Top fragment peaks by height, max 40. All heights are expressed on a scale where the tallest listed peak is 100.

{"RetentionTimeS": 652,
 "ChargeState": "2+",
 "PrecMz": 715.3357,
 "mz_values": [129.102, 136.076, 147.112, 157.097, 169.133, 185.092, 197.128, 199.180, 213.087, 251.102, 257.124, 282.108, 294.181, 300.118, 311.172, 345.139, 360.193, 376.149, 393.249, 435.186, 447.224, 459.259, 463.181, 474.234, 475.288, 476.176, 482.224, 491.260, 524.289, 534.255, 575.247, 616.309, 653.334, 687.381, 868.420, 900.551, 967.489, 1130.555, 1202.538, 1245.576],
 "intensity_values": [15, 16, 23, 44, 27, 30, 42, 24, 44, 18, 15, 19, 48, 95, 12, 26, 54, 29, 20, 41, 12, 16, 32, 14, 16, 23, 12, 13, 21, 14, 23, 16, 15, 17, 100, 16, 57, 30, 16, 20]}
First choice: SPDYVSQEMVFK
Confidence: high, 99%
Molecular formula: C64H96N14O21S | Theoretical neutral mass: 1428.6595 Da | Error: -1.9 ppm | Cleavages seen: 9 of 11 | Precursor neutral mass: 1428.657 Da | Stretches of unproven order: S1-P2, S6-Q7
Peak labels: y1 +K (147.112), y2 +F (294.181), y3 +V (393.249), y4 +M (524.289), y5 +E (653.334), y7 +SQ (868.420), y8 +V (967.489), y9 +Y (1130.555), y10 +D (1245.576), b2 +SP (185.092), b3 +D (300.118), b4 +Y (463.181), y1-H2O (129.102), b3-H2O (282.108), a2 (157.097), a4 (435.186), int(PD) (213.087), int(SQE) (345.139), int(PDY) (376.149), int(SQEM) (476.176), Y immonium (136.076)

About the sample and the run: For digestion, trypsin was used. These spectra were measured on Orbitrap Fusion Lumos.